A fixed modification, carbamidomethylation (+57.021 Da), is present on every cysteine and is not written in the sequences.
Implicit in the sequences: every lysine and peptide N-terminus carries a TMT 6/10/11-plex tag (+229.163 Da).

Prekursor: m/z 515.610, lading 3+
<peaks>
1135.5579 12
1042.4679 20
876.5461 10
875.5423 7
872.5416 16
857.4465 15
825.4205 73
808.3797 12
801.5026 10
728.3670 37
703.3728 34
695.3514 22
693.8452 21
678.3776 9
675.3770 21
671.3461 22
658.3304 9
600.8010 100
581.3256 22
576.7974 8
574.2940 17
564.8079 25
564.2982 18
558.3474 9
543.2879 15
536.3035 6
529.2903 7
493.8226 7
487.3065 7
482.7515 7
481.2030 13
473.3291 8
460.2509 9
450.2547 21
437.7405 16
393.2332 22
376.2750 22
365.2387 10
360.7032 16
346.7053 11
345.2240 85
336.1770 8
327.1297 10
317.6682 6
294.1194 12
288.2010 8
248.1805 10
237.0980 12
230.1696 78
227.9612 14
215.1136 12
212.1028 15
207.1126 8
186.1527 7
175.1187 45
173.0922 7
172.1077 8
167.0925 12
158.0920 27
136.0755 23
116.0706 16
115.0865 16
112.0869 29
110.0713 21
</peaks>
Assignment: YGNRPGPNDLGR
How sure: 99%
Elemental formula: C63[13C]4H106N21[15N]O20; Matched intensity: 65%; Neutral mass: 1543.808 Da; Order not fixed by the main ion series: L10-G11
Fragment ions: 175.1187 = y1 | 345.2240 = y3 | 460.2509 = y4 | 574.2940 = y5 | 671.3461 = y6 | 336.1770 = y6++ | 728.3670 = y7 | 825.4205 = y8 | 576.7974 = y11++ | 393.2332 = b1 | 450.2547 = b2 | 564.2982 = b3 | 360.7032 = b4++ | 437.7405 = b6++ | 543.2879 = b8++ | 600.8010 = b9++ | 158.0920 = y1-NH3 | 215.1136 = y2-NH3 | 482.7515 = y9-NH3++ | 1135.5579 = y11-NH3 | 703.3728 = b4-NH3 | 857.4465 = b6-NH3 | 365.2387 = a1 | 536.3035 = a3 | 212.1028 = internal-PN | 327.1297 = internal-PND | 481.2030 = internal-PGPND | 112.0869 = Imm-R-NH3 | 136.0755 = Imm-Y | 230.1696 = whole tag

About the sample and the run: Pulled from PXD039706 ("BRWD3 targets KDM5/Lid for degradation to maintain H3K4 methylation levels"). This sample is of Drosophila melanogaster origin. Experimental condition: material: embryos; time: 18-24 h after egg laying; extract: anti-HA immunoprecipitation; mixed conditions: BRWD3-HA IP and Oregon-R control IP, 3 replicates each. The sample was digested using trypsin. Acquisition details: instrument Orbitrap Fusion, fragmentation HCD.